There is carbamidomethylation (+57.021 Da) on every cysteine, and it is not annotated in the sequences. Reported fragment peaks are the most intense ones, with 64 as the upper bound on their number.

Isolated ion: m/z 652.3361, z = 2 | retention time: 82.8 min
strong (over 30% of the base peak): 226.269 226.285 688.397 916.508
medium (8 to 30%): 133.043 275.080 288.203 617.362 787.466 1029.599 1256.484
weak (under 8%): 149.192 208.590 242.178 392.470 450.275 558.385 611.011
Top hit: GGCLEVALTDLR
Assignment confidence: 0.99
Formula: C54H94N16O19S
Calculated mass: 1302.6602 Da
Error: -1.9 ppm
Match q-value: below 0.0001
Neutral mass: 1302.658 Da
Order taken from the database: G1-C3, L8-D10, L11-R12
Matched peaks:
| m/z | ion |
|---|---|
| 916.508 | y8 |
| 688.397 | y6 |
| 787.466 | y7 |
| 288.203 | y2 |
| 275.080 | b3 |
| 1029.599 | y9 |
| 133.043 | imm C(cam) |
| 617.362 | y5 |

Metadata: The study's record names Synechocystis sp. PCC 6803 and Chlamydomonas reinhardtii. Sample details: extract: co-immunoprecipitation eluate, in-gel trypsin digest. The digestion used trypsin. Fragmentation type: HCD.